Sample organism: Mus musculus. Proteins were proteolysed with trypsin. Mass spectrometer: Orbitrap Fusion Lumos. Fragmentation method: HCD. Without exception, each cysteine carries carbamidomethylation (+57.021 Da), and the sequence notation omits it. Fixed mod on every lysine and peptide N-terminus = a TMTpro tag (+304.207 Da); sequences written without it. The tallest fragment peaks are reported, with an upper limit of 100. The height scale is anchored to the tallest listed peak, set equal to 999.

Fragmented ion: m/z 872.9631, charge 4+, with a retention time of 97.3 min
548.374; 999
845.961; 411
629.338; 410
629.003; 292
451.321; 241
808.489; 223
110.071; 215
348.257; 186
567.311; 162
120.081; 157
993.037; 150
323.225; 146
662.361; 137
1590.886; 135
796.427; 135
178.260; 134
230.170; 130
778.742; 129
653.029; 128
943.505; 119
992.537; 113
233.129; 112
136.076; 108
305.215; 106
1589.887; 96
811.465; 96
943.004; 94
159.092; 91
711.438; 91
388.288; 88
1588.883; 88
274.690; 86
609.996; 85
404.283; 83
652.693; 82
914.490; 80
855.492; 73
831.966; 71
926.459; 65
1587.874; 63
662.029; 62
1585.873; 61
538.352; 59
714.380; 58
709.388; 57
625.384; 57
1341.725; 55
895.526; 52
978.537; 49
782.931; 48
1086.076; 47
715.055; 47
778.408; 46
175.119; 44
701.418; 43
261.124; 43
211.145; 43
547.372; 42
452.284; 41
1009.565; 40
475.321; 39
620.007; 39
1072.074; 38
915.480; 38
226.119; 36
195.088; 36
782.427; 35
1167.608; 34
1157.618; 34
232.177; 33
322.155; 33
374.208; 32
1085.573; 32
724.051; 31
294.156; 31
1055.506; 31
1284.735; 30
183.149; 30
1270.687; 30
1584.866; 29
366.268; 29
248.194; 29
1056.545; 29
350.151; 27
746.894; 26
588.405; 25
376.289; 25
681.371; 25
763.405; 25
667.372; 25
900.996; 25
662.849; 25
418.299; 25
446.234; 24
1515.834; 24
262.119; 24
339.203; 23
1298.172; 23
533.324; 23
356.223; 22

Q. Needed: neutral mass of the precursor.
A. The value is 3487.823 Da, the product of (m/z − 1.00728) and 4.

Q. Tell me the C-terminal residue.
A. Residue: lysine (K).

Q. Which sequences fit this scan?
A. FDFPDELRPAVVHGVWYFNSPYPK
ID confidence: confident

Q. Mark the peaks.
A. 110.071 -> imm(H) | 120.081 -> imm(F) | 136.076 -> imm(Y) | 159.092 -> imm(W) | 195.088 -> int. HG | 233.129 -> int. PY-CO | 261.124 -> int. PY | 262.119 -> int. FN | 274.690 -> y2++ | 294.156 -> int. VHG | 305.215 -> intact tag | 322.155 -> int. WY-CO | 350.151 -> int. WY | 356.223 -> y3++ | 451.321 -> y1 | 452.284 -> b1 | 548.374 -> y2 | 567.311 -> b2 | 609.996 -> b13+++ | 629.003 -> b14+++ | 629.338 -> b14+++ 13C | 662.029 -> b15+++ | 662.361 -> b15+++ 13C | 662.849 -> b8++ | 711.438 -> y3 | 714.380 -> b3 | 724.051 -> b16+++ | 746.894 -> b10++ | 778.408 -> b17+++ | 796.427 -> b11++ | 808.489 -> y4 | 845.961 -> b12++ | 895.526 -> y5 | 914.490 -> b13++ | 926.459 -> b5 | 943.004 -> b14++ | 943.505 -> b14++ 13C | 992.537 -> b15++ | 993.037 -> b15++ 13C | 1009.565 -> y6 | 1055.506 -> b6 | 1085.573 -> b16++ | 1086.076 -> b16++ 13C

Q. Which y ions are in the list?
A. y1, y2, y3, y4, y5 and y6.

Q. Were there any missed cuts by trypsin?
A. The peptide contains none.